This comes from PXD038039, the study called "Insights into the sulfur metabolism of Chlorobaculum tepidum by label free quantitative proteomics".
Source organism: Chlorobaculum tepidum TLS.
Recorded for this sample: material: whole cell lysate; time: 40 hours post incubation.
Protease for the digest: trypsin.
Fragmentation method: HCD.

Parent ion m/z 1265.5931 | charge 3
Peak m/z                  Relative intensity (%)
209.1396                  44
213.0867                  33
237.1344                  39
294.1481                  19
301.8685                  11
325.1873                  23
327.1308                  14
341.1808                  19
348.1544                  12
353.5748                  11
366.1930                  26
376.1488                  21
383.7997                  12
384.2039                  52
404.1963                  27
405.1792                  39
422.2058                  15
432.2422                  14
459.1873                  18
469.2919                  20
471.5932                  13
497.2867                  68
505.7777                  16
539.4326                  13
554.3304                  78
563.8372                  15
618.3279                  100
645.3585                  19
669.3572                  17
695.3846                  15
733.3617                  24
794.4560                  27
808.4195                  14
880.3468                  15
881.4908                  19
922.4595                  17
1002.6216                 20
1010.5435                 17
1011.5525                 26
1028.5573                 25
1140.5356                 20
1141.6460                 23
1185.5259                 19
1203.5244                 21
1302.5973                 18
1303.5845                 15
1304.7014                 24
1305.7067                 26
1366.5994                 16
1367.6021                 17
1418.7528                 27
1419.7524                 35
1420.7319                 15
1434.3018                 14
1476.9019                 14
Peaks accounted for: y2+ at 294.15, y3+ at 422.21, y5+ at 618.33, y6+ at 733.36, y10+ at 1203.52, y11+ at 1366.60, b2+ at 237.13, b3+ at 384.20, b4+ at 497.29, b6+ at 695.38, b7+ at 794.46, b8+ at 881.49, b9+ at 1028.56, b10+ at 1141.65, b11+ at 1304.70, b12+ at 1418.75, y3-H2O+ at 404.20, y3-NH3+ at 405.18, y5-CH4SO+ at 554.33, y6-CH4SO+ at 669.36, y10-H2O+ at 1185.53, y11-CH4SO+ at 1302.60, b3-H2O+ at 366.19, b8-H2O++ at 432.24, b9-H2O+ at 1010.54, b9-H2O++ at 505.78, a2+ at 209.14, a4+ at 469.29, int PD at 213.09, int PVQ at 325.19, int NPD at 327.13, int PDY at 376.15, int PTVSFI at 645.36, b11+ iso1 at 1305.71, y11+ iso1 at 1367.60, b12+ iso1 at 1419.75
Shortlist:
#1 HVFIPTVSFIYNPDYTGSGYGIYGSYYDPVQM[+15.9949]K [99%]
Chemical formula: C179H248N38O52S; Precursor mass error: -2.0 ppm; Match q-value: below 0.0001; Source protein: LPS-assembly protein LptD central domain-containing protein (CT0523, Q8KF09); Position in protein: 636-668; Observed mass: 3793.757 Da; Order not shown by the fragments: H1-V2, P5-T6, P13-I22, G24-Y27, P29-V30, M32-K33